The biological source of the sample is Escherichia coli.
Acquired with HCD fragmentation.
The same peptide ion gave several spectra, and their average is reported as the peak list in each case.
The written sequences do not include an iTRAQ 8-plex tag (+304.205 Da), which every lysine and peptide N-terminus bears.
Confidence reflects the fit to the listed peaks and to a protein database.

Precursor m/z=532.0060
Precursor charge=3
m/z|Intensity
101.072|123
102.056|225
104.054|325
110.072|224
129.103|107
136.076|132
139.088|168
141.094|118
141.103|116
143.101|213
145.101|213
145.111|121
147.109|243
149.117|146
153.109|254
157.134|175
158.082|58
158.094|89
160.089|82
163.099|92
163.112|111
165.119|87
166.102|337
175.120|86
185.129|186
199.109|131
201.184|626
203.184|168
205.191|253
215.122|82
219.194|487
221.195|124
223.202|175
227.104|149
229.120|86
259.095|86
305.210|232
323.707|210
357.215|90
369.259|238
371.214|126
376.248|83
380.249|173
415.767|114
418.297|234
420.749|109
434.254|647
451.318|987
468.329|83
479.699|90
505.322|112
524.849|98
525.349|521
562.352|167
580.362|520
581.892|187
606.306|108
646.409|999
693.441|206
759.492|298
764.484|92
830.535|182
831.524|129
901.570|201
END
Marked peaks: 451.318 is y1; 580.362 is y2; 693.441 is y3; 764.484 is y4; 434.254 is b1; 646.409 is b3; 759.492 is b4; 830.535 is b5; 901.570 is b6; 562.352 is y2-H2O; 102.056 is immonium E; 305.210 is whole tag; 831.524 is b5 M+1
Candidate sequences:
#1 EVILAALEK (99%)
Share of listed intensity explained: 36%
Bond coverage: 7 of 8
From protein: Transcriptional regulatory protein ZraR (zraR, P14375)
Position in protein: 408-416
Organism: Escherichia coli
Order taken from the database: V2-I3